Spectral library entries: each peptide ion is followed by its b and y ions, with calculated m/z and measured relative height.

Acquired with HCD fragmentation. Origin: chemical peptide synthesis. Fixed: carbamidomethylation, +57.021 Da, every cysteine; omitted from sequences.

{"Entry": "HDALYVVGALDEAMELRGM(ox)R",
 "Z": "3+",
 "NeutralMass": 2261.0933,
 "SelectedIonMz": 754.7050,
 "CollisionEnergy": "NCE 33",
 "MZ": [175.119,253.093,324.130,437.214,554.766,600.278,699.346,732.850,782.385,798.414,831.919,855.436,913.450,926.473,969.992,970.980,1005.511,1063.024,1108.524],
 "rel": [17,100,49,37,20,20,21,15,18,10,15,6,23,3,12,10,24,21,2],
 "ann": ["y1","b2","b3","b4","y9^2+","b5","b6","y13^2+","y14^2+","b7","y15^2+","b8","y16^2+","b9","y17^2+","b18^2+","y18^2+","y19^2+","y9"]}

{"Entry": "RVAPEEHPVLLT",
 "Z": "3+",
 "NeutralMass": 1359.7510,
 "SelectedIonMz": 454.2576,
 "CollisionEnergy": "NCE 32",
 "MZ": [120.066,233.150,327.214,410.209,458.735,508.270,553.309,564.812,682.352,808.456,819.411],
 "rel": [54,3,8,94,36,100,16,35,44,2,51],
 "ann": ["y1","y2","b3","b7^2+","b8^2+","b9^2+","b5","b10^2+","b6","y7","b7"]}

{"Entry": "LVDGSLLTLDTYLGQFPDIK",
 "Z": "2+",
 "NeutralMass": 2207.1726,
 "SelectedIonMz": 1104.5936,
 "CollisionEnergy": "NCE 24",
 "MZ": [147.113,213.160,260.197,328.187,375.224,385.208,472.240,472.277,585.324,619.345,698.408,747.404,799.456,804.425,812.435,912.540,917.509,998.517,1027.567,1080.572,1128.615,1181.620,1291.678,1296.647,1404.762,1409.731,1461.784,1510.779,1589.842,1623.863,1736.911,1736.947,1823.979,1881.000,1948.990,1996.027],
 "rel": [8,6,17,4,4,3,13,100,31,51,30,11,26,64,1,12,35,3,11,24,6,28,6,77,7,51,3,89,6,41,16,16,2,1,1,2],
 "ann": ["y1","b2","y2","b3","y3","b4","b5","y4","b6","y5","b7","y6","b8","y7","y14^2+","b9","y8","y18^2+","b10","y9","b11","y10","b12","y11","b13","y12","b14","y13","b15","y14","b16","y15","y16","y17","b18","y18"]}

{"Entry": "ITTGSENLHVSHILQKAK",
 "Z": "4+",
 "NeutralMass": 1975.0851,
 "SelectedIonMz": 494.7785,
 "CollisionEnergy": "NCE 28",
 "MZ": [147.113,215.139,218.150,346.245,350.739,419.269,462.785,463.277,474.303,506.291,512.319,535.302,554.309,580.849,587.388,587.992,610.667,621.674,637.391,638.818,694.412,700.472,758.933,802.449,830.960,881.484,924.562,1023.631,1160.690],
 "rel": [10,42,8,6,5,4,6,5,10,1,11,16,41,25,26,95,8,18,11,2,23,10,21,37,100,10,9,4,1],
 "ann": ["y1","b2","y2","y3","y6^2+","y7^2+","y8^2+","y12^3+","y4","y13^3+","y9^2+","y14^3+","y15^3+","y10^2+","y5","y16^3+","b17^3+","y17^3+","y11^2+","b12^2+","y12^2+","y6","y13^2+","y14^2+","y15^2+","y16^2+","y8","y9","y10"]}

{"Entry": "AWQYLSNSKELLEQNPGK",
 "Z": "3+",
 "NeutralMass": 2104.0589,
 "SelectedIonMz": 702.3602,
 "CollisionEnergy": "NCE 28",
 "MZ": [147.113,204.134,258.124,301.187,386.182,415.230,543.289,662.330,672.331,678.859,722.376,778.918,785.415,860.449,898.499,924.479,1027.542,1207.574],
 "rel": [7,2,53,28,21,8,10,3,23,6,34,36,21,100,10,87,10,3],
 "ann": ["y1","y2","b2","y3","b3","y4","y5","b5","y6","y12^2+","y13^2+","y14^2+","y7","y15^2+","y8","y16^2+","y9","b10"]}

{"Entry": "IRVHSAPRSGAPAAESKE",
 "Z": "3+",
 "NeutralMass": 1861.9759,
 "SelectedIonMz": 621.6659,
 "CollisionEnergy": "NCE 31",
 "MZ": [148.060,270.192,276.155,363.187,459.275,492.230,502.791,563.267,566.820,615.347,650.865,664.389,686.384,731.357,750.905,794.421,797.403,858.469],
 "rel": [6,2,15,19,2,2,1,2,9,1,17,2,33,2,100,52,1,7],
 "ann": ["y1","b2","y2","y3","b8^2+","y4","b9^2+","y5","b11^2+","b12^2+","b13^2+","b6","b14^2+","y7","b15^2+","b16^2+","y16^2+","b17^2+"]}

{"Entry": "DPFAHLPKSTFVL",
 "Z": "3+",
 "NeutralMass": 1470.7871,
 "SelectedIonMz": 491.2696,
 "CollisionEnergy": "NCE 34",
 "MZ": [132.102,213.087,231.170,284.629,341.171,360.155,396.237,431.193,453.745,497.261,547.785,566.318,568.251,621.319,630.361,681.336,694.413,778.388,791.466,906.483,993.515],
 "rel": [100,17,15,1,1,20,3,13,4,3,10,22,30,13,2,54,2,4,7,5,2],
 "ann": ["y1","b2","y2","b5^2+","b6^2+","b3","y7^2+","b4","b8^2+","b9^2+","b10^2+","y5","b5","b11^2+","y11^2+","b6","y6","b7","y7","b8","b9"]}